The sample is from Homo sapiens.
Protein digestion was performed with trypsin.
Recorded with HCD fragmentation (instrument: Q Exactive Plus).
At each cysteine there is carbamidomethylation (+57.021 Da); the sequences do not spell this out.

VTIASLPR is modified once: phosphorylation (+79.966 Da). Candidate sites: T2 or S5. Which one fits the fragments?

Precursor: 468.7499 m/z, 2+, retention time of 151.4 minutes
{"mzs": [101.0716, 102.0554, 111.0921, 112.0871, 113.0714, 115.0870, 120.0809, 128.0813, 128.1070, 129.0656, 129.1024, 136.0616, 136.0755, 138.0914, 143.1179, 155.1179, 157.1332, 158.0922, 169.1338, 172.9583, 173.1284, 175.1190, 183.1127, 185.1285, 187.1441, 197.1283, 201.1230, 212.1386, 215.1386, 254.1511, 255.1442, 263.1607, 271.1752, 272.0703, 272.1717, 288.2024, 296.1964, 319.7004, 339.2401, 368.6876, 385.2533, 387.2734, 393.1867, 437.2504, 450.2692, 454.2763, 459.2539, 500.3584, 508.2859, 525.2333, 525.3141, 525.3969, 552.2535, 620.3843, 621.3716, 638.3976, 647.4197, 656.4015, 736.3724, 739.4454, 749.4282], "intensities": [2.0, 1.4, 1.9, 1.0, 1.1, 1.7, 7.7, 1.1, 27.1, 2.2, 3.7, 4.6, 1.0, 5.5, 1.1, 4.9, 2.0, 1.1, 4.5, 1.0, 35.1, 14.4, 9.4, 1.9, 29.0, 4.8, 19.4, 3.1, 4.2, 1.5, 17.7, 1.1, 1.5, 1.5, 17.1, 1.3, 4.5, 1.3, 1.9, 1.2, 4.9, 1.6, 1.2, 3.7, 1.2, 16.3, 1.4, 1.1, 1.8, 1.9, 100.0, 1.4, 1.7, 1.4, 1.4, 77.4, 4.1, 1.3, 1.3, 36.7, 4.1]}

Putting the modification on S5 matches b2 at 201.1230, y6++ at 368.6876 and y6 at 736.3724; putting it on T2 does not. The modified site is S5, giving VTIAS[Phospho]LPR.

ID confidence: 0.99
Interpreted peaks:
112.0871: immonium R-NH3
157.1332: int IA-CO
158.0922: y1-NH3
173.1284: a2
175.1190: y1
183.1127: b2-H2O
185.1285: int IA
187.1441: int TI-CO
197.1283: int TI-H2O
201.1230: b2
215.1386: int TI
255.1442: y2-NH3
263.1607: y5-H3PO4++
272.1717: y2
296.1964: b3-H2O
319.7004: y6-H3PO4++
368.6876: y6++
385.2533: y3
454.2763: y4-H3PO4
525.3141: y5-H3PO4
638.3976: y6-H3PO4
736.3724: y6
739.4454: y7-H3PO4